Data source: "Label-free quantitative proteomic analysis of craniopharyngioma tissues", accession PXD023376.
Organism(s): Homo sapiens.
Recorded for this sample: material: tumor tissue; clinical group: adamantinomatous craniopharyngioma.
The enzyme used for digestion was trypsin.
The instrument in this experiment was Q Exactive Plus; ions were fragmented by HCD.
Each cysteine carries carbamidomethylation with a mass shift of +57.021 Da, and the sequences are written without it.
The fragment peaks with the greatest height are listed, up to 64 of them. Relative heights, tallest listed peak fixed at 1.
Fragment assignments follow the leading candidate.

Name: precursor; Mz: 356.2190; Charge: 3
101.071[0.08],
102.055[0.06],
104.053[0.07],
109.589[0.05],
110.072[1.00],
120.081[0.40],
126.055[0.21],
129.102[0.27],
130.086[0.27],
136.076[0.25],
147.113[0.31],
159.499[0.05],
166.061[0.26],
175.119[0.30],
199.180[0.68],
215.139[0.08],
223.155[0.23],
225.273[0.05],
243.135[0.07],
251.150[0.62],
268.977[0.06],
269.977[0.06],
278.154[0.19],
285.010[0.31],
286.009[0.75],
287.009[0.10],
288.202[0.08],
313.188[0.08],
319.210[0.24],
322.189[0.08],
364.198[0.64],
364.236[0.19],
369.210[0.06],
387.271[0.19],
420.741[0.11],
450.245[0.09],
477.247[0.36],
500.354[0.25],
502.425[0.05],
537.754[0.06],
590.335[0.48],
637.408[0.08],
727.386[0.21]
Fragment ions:
- 101.071: immonium Q
- 104.053: immonium M
- 110.072: immonium H
- 129.102: y1-H2O
- 130.086: y1-NH3
- 147.113: y1
- 199.180: a2
- 223.155: int(IH-CO)
- 243.135: y6+++
- 251.150: int(IH)
- 278.154: y2
- 313.188: int(LAQ)
- 322.189: int(HLA)
- 364.198: y6++
- 364.236: int(IIH)
- 420.741: y7++
- 450.245: int(HLAQ)
- 477.247: y4
- 590.335: y5
- 727.386: y6
Sequences that fit:
- LIIHLAQMK (confidence 0.99)
Modified residues: none
Elemental formula: C49H87N13O11S
Monoisotopic mass: 1065.6369 Da
Share of listed intensity explained: 60%
Protein's organism: Homo sapiens
Precursor neutral mass: 1065.635 Da
Residues the ladder does not order: A6-Q7